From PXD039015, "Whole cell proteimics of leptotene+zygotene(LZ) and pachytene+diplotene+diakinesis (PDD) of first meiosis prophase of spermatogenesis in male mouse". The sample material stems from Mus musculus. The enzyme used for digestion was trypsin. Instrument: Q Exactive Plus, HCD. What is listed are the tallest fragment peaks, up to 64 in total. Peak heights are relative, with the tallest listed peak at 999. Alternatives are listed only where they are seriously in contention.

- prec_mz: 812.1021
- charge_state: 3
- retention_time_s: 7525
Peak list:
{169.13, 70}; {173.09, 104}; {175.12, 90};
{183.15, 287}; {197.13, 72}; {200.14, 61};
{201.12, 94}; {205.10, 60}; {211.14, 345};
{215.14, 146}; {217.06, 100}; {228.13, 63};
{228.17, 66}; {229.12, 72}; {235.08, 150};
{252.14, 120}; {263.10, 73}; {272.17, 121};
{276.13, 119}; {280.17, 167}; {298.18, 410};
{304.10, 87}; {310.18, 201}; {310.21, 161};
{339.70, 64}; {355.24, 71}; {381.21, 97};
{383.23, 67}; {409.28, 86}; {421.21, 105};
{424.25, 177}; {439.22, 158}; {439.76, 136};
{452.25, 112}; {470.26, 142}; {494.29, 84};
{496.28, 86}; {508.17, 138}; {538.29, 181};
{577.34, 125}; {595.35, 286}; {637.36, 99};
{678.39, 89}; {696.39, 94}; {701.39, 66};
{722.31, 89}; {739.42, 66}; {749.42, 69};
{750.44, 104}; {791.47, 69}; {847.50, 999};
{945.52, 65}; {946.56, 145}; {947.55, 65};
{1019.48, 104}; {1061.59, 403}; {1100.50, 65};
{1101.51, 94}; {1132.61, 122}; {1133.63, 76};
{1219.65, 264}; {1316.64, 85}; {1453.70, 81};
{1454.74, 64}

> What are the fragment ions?
310.18 y2 +YK
439.22 y3 +E
538.29 y4 +V
637.36 y5 +V
750.44 y6 +L
847.50 y7 +P
424.25 y7^2
946.56 y8 +V
1061.59 y9 +D
1132.61 y10 +A
1219.65 y11 +S
1453.70 y13 +SM[+15.9949]
173.09 b2 +AT
383.23 b4 +PL
470.26 b5 +S
421.21 y3-H2O
252.14 b3-H2O
452.25 b5-H2O
749.42 b8-H2O
355.24 a4
169.13 int VP-CO
183.15 int PL-CO
197.13 int VP
201.12 int LS
211.14 int PL
215.14 int TL
217.06 int SM[+15.9949]-H2O
229.12 int VE
235.08 int SM[+15.9949]
280.17 int PLS-H2O
298.18 int PLS
310.21 int VPL
409.28 int VPLV
496.28 int PLSPT
595.35 int PLSPTV
701.39 int PLVVEY

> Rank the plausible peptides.
ATPLSPTVTLSM[+15.9949]SADVPLVVEYK - almost certain

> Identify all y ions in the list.
y2, y3, y4, y5, y6, y7, y8, y9, y10, y11 and y13.

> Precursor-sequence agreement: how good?
Taking 812.0977 as the calculated m/z, the error equals +5.4 ppm.

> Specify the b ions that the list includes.
b2, b4 and b5.